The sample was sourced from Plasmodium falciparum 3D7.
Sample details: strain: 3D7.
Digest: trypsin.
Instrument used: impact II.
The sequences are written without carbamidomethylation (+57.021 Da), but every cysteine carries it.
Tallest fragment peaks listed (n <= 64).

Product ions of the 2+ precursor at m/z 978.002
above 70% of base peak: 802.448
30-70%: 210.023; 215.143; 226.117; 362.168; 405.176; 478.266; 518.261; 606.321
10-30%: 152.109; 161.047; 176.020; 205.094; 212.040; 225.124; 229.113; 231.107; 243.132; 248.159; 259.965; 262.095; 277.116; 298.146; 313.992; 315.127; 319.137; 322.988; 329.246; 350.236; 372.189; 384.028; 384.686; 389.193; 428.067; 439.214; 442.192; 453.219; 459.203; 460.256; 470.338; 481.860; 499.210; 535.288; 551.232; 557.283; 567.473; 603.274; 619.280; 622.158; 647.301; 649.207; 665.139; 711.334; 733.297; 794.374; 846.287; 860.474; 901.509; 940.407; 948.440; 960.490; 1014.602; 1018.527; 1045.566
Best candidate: (+42.01)-LSFQEFM(+15.99)IVPVGAPSFK 0.90
Mods: acetylation on the N-terminus and oxidation on M7; Chemical formula: C93H139N19O25S; Source protein: Enolase (ENO, Q8IJN7); Location: 171-187; Stretches of unproven order: L1-S2, F3-Q4, P10-V11, G12-A13, P14-K17
Identified fragments: 478.266 -> y4+ | 606.321 -> y6+ | 802.448 -> y8+ | 901.509 -> y9+ | 1014.602 -> y10+ | 243.132 -> b2+ | 518.261 -> b4+ | 647.301 -> b5+ | 794.374 -> b6+ | 460.256 -> y4-H2O+ | 225.124 -> b2-H2O+ | 372.189 -> b3-H2O+ | 215.143 -> a2+ | 226.117 -> internal-GAP | 405.176 -> internal-FQE